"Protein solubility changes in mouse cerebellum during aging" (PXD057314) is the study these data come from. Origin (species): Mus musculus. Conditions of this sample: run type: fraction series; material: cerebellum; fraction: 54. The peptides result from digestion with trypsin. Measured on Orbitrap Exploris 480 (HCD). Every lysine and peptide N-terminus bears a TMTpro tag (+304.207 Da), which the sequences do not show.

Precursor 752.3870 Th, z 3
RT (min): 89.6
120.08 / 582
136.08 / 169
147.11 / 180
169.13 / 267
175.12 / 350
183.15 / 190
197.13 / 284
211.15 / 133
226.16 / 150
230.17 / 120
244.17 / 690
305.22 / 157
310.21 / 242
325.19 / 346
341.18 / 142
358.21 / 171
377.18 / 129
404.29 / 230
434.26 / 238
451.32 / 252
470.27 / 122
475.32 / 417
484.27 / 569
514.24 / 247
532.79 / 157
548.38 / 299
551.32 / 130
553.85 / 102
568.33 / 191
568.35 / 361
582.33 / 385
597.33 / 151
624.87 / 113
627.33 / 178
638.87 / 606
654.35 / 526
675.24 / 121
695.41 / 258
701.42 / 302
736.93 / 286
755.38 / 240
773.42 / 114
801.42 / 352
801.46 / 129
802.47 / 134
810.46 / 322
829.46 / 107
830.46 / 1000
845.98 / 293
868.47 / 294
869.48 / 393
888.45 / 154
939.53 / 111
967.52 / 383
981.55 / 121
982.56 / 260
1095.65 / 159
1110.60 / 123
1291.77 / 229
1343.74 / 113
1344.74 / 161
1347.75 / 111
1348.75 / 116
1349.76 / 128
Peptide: EYGFSQEEILQLHSDR (0.99)
Theoretical neutral mass: 2254.1191 Da | Error: +8.9 ppm | Bonds covered: 13 of 15 | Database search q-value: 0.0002 | Protein match: Alpha-methylacyl-CoA racemase (Amacr, O09174) | Residues: 355-370 | Neutral mass: 2254.139 Da | Stretches of unproven order: Q6-E7, S14-D15
Fragment annotation:
120.08 / 582 "imm. F"
136.08 / 169 "imm. Y"
147.11 / 180 "?"
169.13 / 267 "?"
175.12 / 350 "y1+"
183.15 / 190 "?"
197.13 / 284 "?"
211.15 / 133 "?"
226.16 / 150 "?"
230.17 / 120 "?"
244.17 / 690 "?"
305.22 / 157 "whole tag"
310.21 / 242 "?"
325.19 / 346 "?"
341.18 / 142 "?"
358.21 / 171 "?"
377.18 / 129 "y3+"
404.29 / 230 "?"
434.26 / 238 "b1+"
451.32 / 252 "?"
470.27 / 122 "?"
475.32 / 417 "?"
484.27 / 569 "?"
514.24 / 247 "y4+"
532.79 / 157 "?"
548.38 / 299 "?"
551.32 / 130 "?"
553.85 / 102 "?"
568.33 / 191 "?"
568.35 / 361 "?"
582.33 / 385 "?"
597.33 / 151 "b2+"
624.87 / 113 "?"
627.33 / 178 "y5+"
638.87 / 606 "?"
654.35 / 526 "b3+"
675.24 / 121 "?"
695.41 / 258 "?"
701.42 / 302 "?"
736.93 / 286 "?"
755.38 / 240 "y6+"
773.42 / 114 "a4+"
801.42 / 352 "b4+"
801.46 / 129 "?"
802.47 / 134 "?"
810.46 / 322 "?"
829.46 / 107 "?"
830.46 / 1000 "?"
845.98 / 293 "?"
868.47 / 294 "y7+"
869.48 / 393 "?"
888.45 / 154 "b5+"
939.53 / 111 "?"
967.52 / 383 "?"
981.55 / 121 "y8+"
982.56 / 260 "?"
1095.65 / 159 "?"
1110.60 / 123 "y9+"
1291.77 / 229 "?"
1343.74 / 113 "?"
1344.74 / 161 "?"
1347.75 / 111 "?"
1348.75 / 116 "?"
1349.76 / 128 "?"